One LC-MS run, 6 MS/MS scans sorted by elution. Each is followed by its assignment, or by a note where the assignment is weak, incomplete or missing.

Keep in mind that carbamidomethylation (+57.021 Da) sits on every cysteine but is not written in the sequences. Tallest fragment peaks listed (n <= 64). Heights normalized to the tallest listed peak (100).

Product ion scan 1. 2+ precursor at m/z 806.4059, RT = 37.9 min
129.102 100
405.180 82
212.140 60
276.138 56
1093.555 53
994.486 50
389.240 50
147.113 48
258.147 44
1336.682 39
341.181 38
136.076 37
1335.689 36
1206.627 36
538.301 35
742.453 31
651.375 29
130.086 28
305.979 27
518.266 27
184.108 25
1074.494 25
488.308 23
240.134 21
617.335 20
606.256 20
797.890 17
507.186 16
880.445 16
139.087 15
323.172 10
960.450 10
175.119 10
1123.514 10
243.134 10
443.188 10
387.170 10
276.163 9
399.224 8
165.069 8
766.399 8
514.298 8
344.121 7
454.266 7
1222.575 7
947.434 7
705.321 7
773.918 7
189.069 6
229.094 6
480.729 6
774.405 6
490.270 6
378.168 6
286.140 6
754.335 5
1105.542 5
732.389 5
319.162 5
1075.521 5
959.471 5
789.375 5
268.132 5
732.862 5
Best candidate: M(ox)KEIVNNDYVIEK as its M+1 isotope (confidence 99%)
Explained peaks: 129.102 y1-H2O, 130.086 y1-NH3, 136.076 imm(Y), 147.113 y1, 212.140 b2-CH4SO, 229.094 int NN, 243.134 int EI, 258.147 y2-H2O, 276.138 b2, 341.181 b3-CH4SO, 344.121 int NND, 378.168 int DYV, 387.170 b3-H2O, 389.240 y3, 405.180 b3, 443.188 int VNND, 454.266 b4-CH4SO, 480.729 b8²⁺, 488.308 y4, 490.270 a4, 507.186 int NNDY, 518.266 b4, 617.335 b5, 651.375 y5, 732.389 y12²⁺, 732.862 b12²⁺, 766.399 y6, 880.445 y7, 960.450 b8, 994.486 y8, 1093.555 y9, 1123.514 b9, 1206.627 y10, 1222.575 b10, 1335.689 y11, 1336.682 y11 M+1

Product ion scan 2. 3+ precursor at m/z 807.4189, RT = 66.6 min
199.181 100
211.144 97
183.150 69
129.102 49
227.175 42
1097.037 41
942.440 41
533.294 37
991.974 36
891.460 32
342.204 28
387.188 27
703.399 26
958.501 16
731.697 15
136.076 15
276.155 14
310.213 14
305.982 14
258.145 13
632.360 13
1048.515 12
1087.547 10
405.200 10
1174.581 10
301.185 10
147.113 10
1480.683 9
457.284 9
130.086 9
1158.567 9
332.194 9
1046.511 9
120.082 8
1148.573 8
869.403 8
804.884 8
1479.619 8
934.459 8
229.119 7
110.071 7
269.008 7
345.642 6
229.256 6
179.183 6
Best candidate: LLPLVFEKDTDEQGMAVKEEK as its M+1 isotope (confidence 99%)
Explained peaks: 120.082 imm(F), 129.102 y1-H2O, 130.086 y1-NH3, 147.113 y1, 183.150 int LP-CO, 199.181 a2, 211.144 int LP, 227.175 b2, 258.145 y2-H2O, 276.155 y2, 310.213 int PLV, 387.188 y3-H2O, 405.200 y3, 457.284 int PLVF, 533.294 y4, 632.360 y5, 703.399 y6, 731.697 y19³⁺, 891.460 y8, 942.440 y16²⁺, 991.974 y17²⁺, 1048.515 y18²⁺, 1097.037 y19²⁺, 1148.573 y10

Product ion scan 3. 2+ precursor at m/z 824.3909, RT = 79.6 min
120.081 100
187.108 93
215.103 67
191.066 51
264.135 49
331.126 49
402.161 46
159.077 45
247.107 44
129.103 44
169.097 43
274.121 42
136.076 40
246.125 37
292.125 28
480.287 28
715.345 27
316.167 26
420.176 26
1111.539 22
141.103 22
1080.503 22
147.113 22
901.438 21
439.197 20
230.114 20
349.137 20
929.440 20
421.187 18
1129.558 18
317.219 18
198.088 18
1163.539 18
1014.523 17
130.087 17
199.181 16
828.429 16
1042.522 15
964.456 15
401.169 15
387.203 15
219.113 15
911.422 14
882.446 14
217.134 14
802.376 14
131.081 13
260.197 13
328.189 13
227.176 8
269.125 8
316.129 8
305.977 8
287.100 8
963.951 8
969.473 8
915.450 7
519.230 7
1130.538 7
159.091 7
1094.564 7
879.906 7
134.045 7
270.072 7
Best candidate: DVIGDDKWLSVAGTGD (confidence 90%)
Explained peaks: 134.045 y1, 159.091 imm(W), 187.108 a2, 191.066 y2, 215.103 b2, 230.114 int AGT, 328.189 b3, 331.126 y4-H2O, 349.137 y4, 387.203 int WLS, 401.169 int IGDD, 402.161 y5-H2O, 420.176 y5, 911.422 b8-H2O, 929.440 b8, 1014.523 a9, 1042.522 b9, 1111.539 b10-H2O, 1129.558 b10, 1130.538 y11-H2O

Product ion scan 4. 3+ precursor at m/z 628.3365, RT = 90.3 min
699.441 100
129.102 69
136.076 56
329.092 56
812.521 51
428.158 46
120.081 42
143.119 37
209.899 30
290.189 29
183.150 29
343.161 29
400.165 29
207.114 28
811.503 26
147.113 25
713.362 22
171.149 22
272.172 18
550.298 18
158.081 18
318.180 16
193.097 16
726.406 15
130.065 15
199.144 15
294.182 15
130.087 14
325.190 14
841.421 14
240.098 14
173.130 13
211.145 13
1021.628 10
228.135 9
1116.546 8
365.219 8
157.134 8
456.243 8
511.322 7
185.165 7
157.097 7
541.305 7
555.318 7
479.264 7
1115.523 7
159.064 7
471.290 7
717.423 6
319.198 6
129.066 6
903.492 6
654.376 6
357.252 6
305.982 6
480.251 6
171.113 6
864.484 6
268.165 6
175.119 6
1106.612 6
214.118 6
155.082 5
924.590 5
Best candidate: GVGYIGAGTIEFIVDKDK as its M+1 isotope (confidence 75%); or another sequence or form (confidence 25%)
Explained peaks: 120.081 imm(F), 129.102 a2, 130.087 y1-NH3, 136.076 imm(Y), 147.113 y1, 157.097 b2, 214.118 b3, 864.484 y7, 1106.612 y9

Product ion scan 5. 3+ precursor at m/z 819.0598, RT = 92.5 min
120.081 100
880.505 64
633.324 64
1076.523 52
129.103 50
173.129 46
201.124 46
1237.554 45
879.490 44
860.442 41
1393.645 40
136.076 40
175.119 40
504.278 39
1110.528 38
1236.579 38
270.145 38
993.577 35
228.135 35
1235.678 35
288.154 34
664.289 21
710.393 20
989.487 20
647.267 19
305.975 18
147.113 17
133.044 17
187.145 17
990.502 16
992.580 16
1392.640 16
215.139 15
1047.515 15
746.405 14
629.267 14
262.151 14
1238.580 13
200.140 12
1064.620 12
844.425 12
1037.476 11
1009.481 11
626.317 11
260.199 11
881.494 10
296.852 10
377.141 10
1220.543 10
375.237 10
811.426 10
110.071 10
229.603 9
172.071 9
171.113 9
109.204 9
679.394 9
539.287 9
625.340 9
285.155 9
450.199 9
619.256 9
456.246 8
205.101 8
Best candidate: SSFDNLIGNIGVCSENLEELSR as its M+2 isotope (confidence 98%)
Explained peaks: 120.081 imm(F), 133.044 imm(C(cam)), 175.119 y1, 262.151 y2, 285.155 int IGN, 375.237 y3, 456.246 int DNLI, 504.278 y4, 633.324 y5, 647.267 b6-NH3, 664.289 b6, 746.405 y6, 860.442 y7, 989.487 y8, 1076.523 y9, 1392.640 y12, 1393.645 y12 M+1

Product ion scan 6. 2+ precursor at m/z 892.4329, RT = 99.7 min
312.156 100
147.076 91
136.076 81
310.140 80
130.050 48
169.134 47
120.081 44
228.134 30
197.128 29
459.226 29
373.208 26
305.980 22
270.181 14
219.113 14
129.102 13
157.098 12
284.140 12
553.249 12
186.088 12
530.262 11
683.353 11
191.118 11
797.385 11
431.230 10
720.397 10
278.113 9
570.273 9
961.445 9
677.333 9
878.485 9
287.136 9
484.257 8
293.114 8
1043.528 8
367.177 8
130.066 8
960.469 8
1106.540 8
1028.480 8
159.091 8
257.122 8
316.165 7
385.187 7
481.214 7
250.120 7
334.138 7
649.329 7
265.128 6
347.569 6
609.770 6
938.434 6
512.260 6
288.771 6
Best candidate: AFPVDFPWTANLNYQ as its M+1 isotope (confidence 98%)
Explained peaks: 120.081 imm(F), 130.050 y1-NH3, 136.076 imm(Y), 147.076 y1, 159.091 imm(W), 169.134 int PV-CO, 186.088 int AN, 191.118 a2, 197.128 int PV, 219.113 b2, 228.134 int NL, 250.120 int NY-CO, 278.113 int NY, 284.140 int PW, 287.136 int TAN, 293.114 y2-NH3, 310.140 y2, 312.156 int PVD, 316.165 b3, 367.177 int PWT-H2O, 385.187 int PWT, 459.226 int FPVD, 512.260 b5-H2O, 530.262 b5, 677.333 b6, 683.353 int PWTANL, 960.469 b8, 1106.540 y9

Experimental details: Biological source: Clostridioides difficile 630. Sample conditions: strain: 630; material: spores; extract: total spore proteins, urea 8 M. Digestion was done with trypsin. Spectra were acquired by HCD fragmentation; the instrument was Q Exactive HF.